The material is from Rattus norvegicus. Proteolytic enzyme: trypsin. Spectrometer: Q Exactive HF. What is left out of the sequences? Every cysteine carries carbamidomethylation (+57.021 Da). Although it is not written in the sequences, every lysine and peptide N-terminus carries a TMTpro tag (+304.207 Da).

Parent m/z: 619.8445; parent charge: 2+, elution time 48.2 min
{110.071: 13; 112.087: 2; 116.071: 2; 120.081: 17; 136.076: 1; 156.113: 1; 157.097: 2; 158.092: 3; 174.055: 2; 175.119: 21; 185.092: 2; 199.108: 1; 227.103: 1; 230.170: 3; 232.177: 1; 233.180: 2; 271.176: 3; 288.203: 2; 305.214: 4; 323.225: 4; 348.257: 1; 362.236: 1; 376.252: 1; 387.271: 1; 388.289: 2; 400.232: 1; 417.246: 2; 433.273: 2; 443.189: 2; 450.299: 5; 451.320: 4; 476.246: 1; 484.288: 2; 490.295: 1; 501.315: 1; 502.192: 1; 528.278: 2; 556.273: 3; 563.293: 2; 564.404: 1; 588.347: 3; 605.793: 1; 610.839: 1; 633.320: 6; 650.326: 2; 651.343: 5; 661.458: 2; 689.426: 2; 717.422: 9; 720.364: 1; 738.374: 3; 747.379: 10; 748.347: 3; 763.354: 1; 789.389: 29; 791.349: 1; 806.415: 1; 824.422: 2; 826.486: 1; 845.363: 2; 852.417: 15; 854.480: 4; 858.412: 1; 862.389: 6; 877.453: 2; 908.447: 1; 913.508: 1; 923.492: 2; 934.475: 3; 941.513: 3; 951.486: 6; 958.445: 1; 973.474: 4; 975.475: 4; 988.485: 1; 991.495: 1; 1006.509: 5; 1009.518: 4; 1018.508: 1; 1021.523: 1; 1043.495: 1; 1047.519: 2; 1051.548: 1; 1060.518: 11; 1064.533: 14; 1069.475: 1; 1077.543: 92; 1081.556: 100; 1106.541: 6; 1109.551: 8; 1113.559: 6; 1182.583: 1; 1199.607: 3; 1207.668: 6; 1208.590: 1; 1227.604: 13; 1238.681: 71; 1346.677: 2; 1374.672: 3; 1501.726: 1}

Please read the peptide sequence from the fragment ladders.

For the precursor at m/z 619.8445 in charge state 2+, the neutral mass is 1237.674 Da.

Series: y; read from: C-terminus; start: water plus a proton (19.018):
y1 175.119: +156.101 = R
y2 288.203: +113.084 = L/I
y3 387.271: +99.068 = V
y4 501.315: +114.044 = N
y5 588.347: +87.032 = S
y(n) 806.415: +218.068 = tentatively A + M(+15.99), or M + S, order unknown
y(n) 877.453: +71.038 = A
Mass difference, last y ion to MH+: 361.23 = G with the terminal +304.21

b-ion series, N-terminus onward, starting at 1.007 (a proton):
b1 362.236: +361.229 = G with the terminal +304.21
b2 433.273: +71.037 = A
b(n) 651.343: +218.070 = tentatively A + M(+15.99), or M + S, order unknown
b(n) 738.374: +87.031 = S
b(n) 852.417: +114.043 = N
b(n) 951.486: +99.069 = V
Last b ion to MH+ minus water: 269.19 = tentatively L/I + R, order unknown

Partial sequence: GA[218.070]SNVLR. Each L may be isoleucine.

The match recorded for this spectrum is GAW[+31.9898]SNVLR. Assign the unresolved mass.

W[+31.9898] accounts for the 218.070 gap (calc. 218.069).
Calculated mass 1237.674 Da; observed 1237.674 Da.

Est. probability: 0.90
Fragment matches:
| m/z | ion |
|---|---|
| 112.09 | imm(R-17) |
| 158.09 | y1-17 |
| 175.12 | y1 |
| 271.18 | y2-17 |
| 288.20 | y2 |
| 305.21 | whole tag |
| 362.24 | b1 |
| 387.27 | y3 |
| 433.27 | b2 |
| 484.29 | y4-17 |
| 501.32 | y4 |
| 588.35 | y5 |
| 610.84 | parent-18^2+ |
| 651.34 | b3 |
| 720.36 | b4-18 |
| 738.37 | b4 |
| 789.39 | y6-17 |
| 806.42 | y6 |
| 824.42 | a5 |
| 852.42 | b5 |
| 877.45 | y7 |
| 923.49 | a6 |
| 951.49 | b6 |
| 1238.68 | parent |